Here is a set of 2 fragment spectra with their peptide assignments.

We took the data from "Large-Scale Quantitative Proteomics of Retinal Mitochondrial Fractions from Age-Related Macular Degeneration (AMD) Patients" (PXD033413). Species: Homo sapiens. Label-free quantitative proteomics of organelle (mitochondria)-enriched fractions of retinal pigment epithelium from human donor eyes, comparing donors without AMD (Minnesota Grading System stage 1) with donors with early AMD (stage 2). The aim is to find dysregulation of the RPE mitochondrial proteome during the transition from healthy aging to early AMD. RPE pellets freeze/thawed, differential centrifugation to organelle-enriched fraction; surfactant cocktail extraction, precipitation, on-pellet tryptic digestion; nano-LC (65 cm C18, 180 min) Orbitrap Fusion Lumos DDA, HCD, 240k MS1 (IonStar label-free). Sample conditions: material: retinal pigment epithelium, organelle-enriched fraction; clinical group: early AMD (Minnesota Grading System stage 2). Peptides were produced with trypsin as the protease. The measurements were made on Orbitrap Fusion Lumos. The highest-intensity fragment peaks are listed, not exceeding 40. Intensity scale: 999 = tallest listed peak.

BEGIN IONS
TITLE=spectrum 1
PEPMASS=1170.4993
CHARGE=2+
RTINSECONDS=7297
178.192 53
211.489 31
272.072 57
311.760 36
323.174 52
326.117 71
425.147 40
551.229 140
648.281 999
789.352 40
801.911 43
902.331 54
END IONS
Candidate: NYM(ox)DAQYYGEIGIGTPPQC(cam)F
Reliability: highly likely
Close rivals: n/a
Calculated mass: 2338.9875 Da
Share of listed intensity explained: 84%
Backbone bonds with an ion: 5 of 19
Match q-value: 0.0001
Protein match: Cathepsin D (CTSD, P07339)
Protein positions: 73-92
Precursor neutral mass: 2338.984 Da
Specificity: one end was not made by the enzyme
Peak assignments: y2 (326.117), y4 (551.229), y5 (648.281), b3 (425.147), b7 (902.331), int. PPQ (323.174)

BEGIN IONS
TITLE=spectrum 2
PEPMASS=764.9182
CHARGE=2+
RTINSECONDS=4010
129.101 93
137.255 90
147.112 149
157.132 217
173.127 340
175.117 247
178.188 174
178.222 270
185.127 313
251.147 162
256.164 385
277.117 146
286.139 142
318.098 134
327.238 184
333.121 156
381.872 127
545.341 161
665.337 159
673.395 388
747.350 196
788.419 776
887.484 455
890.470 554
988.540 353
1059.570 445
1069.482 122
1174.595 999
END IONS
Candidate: LAAVDATVN(deam)QVLASR
Reliability: almost certain
Close rivals: n/a
Calculated mass: 1527.8257 Da
Share of listed intensity explained: 61%
Backbone bonds with an ion: 10 of 14
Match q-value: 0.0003
Protein match: Protein disulfide-isomerase A6 (PDIA6, Q15084)
Protein positions: 217-231
Precursor neutral mass: 1527.822 Da
Peak assignments: y1 (175.117), y5 (545.341), y6 (673.395), y7 (788.419), y8 (887.484), y9 (988.540), y10 (1059.570), y11 (1174.595), b2 (185.127), b3 (256.164), a2 (157.132), int. AVD (286.139)